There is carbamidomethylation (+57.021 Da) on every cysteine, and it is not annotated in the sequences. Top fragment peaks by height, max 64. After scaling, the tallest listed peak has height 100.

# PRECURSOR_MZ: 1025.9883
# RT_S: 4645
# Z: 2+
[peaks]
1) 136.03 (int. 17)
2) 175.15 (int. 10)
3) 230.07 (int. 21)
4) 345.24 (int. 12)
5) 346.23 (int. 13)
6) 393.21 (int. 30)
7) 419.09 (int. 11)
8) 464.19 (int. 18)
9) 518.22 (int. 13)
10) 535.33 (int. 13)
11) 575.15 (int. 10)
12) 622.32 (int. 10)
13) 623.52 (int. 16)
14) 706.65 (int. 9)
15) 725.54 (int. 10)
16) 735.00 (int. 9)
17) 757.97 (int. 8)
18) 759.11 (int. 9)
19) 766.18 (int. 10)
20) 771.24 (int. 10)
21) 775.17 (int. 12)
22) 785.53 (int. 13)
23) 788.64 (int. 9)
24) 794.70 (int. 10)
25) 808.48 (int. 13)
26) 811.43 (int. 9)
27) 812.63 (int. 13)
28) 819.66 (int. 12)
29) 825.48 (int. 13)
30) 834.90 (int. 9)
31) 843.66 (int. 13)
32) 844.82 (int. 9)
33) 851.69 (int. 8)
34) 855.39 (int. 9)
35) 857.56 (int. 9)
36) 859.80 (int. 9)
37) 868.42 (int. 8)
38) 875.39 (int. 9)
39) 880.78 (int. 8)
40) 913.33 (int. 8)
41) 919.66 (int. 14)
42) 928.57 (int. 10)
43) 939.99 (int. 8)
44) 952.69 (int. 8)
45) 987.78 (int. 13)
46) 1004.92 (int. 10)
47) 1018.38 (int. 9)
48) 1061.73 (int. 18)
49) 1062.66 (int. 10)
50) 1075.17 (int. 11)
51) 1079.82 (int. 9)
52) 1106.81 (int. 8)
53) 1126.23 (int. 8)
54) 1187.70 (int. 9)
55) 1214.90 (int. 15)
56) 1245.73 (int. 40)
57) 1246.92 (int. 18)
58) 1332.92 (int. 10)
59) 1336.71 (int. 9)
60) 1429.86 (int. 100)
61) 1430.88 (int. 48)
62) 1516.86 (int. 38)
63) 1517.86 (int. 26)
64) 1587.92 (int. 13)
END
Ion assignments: 175.15 is y1+ +R; 345.24 is y3+ +LG; 1061.73 is y9+; 1245.73 is y11+ +PS; 623.52 is y11++; 1429.86 is y13+ +PS; 1516.86 is y14+ +S; 759.11 is y14++; 1587.92 is y15+ +A; 794.70 is y15++; 230.07 is b2+ +DN; 393.21 is b3+ +Y; 464.19 is b4+ +A; 535.33 is b5+ +A; 622.32 is b6+ +S; 518.22 is b5-NH3+; 136.03 is Imm-Y; 1062.66 is y9+ isotope; 1246.92 is y11+ isotope; 1430.88 is y13+ isotope; 1517.86 is y14+ isotope
Match: DNYAASPSPSPILYDDLGR, probability 99%
Modified residues: none; Elemental formula: C90H135N23O32; Calculated mass: 2049.9643 Da; Precursor error: -1.1 ppm; Matched intensity: 53%; From protein: DnaJ domain-containing protein (TGME49_273630, S8F231); Residues: 188-206

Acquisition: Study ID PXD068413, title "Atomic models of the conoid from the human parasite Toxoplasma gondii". organism=Toxoplasma gondii. For digestion, trypsin was used. Instrument: Orbitrap Eclipse. MS2 resolution: low (0.5 m/z tolerance).